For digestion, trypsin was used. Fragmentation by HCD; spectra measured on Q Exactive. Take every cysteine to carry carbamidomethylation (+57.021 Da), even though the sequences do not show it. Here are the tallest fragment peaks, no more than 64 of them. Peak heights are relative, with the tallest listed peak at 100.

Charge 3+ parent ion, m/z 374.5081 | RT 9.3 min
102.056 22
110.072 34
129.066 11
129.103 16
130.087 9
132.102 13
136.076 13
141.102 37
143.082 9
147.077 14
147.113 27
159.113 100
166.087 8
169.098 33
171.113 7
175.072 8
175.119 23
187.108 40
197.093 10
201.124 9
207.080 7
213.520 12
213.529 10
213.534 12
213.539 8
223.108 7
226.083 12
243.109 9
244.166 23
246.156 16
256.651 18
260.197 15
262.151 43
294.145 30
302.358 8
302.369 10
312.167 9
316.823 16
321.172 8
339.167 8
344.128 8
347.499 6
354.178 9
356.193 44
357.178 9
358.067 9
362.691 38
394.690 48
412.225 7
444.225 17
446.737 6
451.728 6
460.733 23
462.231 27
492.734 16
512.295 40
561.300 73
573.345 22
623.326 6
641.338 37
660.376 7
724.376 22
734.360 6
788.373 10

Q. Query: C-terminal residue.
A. R, that is, arginine.

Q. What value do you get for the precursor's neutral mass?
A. Neutral mass: 1120.502 Da; formula: (m/z − 1.00728) × 3.

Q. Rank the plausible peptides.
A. M[Oxidation]SVM[Oxidation]EHLSR (confident, 99%)

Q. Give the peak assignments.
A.
m/z 175.119: y1
m/z 262.151: y2
m/z 512.295: y4
m/z 256.651: y4^2+
m/z 641.338: y5
m/z 321.172: y5^2+
m/z 788.373: y6
m/z 394.690: y6^2+
m/z 444.225: y7^2+
m/z 623.326: y5-H2O
m/z 312.167: y5-H2O^2+
m/z 724.376: y6-CH4SO
m/z 362.691: y6-CH4SO^2+
m/z 412.225: y7-CH4SO^2+
m/z 207.080: a2
m/z 102.056: immonium E
m/z 110.072: immonium H

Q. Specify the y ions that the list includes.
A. y1, y2, y4, y5, y6 and y7.

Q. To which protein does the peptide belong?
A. ABC transporter ATP-binding protein (JBJ86_02285, A0AAN5T0K1), residues 114 to 122.

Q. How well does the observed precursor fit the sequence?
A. Calc. m/z 374.5074, error +1.7 ppm.

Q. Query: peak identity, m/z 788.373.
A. For m/z 788.373, the assignment is y6: the last 6 residues (MEHLSR), charge 1+.